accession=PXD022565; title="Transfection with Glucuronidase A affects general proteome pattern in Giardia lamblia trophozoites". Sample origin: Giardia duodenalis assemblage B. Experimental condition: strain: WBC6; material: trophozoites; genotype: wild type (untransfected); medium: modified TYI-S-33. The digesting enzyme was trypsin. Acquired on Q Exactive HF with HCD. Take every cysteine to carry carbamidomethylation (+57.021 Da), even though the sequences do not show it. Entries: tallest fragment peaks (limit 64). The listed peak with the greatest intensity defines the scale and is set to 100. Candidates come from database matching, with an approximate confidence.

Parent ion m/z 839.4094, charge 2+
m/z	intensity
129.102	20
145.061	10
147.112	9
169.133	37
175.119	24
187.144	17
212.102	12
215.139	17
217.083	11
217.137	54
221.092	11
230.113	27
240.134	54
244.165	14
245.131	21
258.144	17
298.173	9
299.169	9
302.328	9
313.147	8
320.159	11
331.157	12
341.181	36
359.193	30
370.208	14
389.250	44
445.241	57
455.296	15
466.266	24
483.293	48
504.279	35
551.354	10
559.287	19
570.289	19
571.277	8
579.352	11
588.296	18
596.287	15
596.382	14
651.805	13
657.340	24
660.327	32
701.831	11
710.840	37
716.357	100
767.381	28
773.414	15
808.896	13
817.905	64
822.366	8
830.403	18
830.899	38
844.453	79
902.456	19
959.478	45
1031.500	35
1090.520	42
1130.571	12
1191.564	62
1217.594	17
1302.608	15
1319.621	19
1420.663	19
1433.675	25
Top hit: IMSESVEELTNPNSK
Estimated confidence: highly likely, 90%
PTMs: none | Matched intensity: 25% | Bond coverage: 10 of 14 | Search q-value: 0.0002 | Organism: Giardia duodenalis | Residues whose order the peaks leave open: I1-M2, S3-E4, P12-S14
Peak annotations:
129.10	y1-H2O
147.11	y1
217.14	a2
245.13	b2
331.16	y3-NH3
445.24	y4
559.29	y5
660.33	y6
773.41	y7
830.40	precursor-H2O^2
830.90	precursor-NH3^2
902.46	y8
1031.50	y9
1130.57	y10
1217.59	y11
1433.68	y13